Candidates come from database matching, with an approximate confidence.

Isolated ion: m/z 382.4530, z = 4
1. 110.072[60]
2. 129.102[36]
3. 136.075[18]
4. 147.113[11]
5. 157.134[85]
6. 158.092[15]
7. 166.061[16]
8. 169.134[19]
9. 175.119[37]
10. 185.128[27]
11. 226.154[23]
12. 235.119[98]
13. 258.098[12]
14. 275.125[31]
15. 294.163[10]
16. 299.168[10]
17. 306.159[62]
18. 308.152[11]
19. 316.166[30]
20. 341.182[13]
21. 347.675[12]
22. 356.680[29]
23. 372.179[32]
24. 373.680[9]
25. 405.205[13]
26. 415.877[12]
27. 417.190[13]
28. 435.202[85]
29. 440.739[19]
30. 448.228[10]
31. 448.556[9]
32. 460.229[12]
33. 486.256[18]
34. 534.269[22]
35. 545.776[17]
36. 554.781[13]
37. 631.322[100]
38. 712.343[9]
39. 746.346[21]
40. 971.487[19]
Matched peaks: y1 = 175.119; y2 = 306.159; y3 = 435.202; y4 = 534.269; y5 = 631.322; y5(2+) = 316.166; y6 = 746.346; y6(2+) = 373.680; y8 = 971.487; y8(2+) = 486.256; y9(2+) = 554.781; y10(3+) = 415.877; y11(3+) = 448.228; b2 = 185.128; y1-NH3 = 158.092; y3-H2O = 417.190; y9-H2O(2+) = 545.776; a2 = 157.134; internal-PK = 226.154; internal-PH = 235.119; internal-HH = 275.125; internal-PKD = 341.182; internal-PHH = 372.179; imm(H) = 110.072
ID: LAPHHPKDPVEMR
Confidence: confident
Modifications: none
Monoisotopic mass: 1525.7824 Da
Precursor mass error: +0.3 ppm
Bonds covered: 10 of 12
Observed mass: 1525.783 Da
Peptide ends: one end was not made by the enzyme
Order not fixed by the main ion series: L1-A2, P6-K7

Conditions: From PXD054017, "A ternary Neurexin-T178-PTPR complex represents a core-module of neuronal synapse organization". Species listed for the study: Mus musculus and Rattus norvegicus. Digestion: trypsin.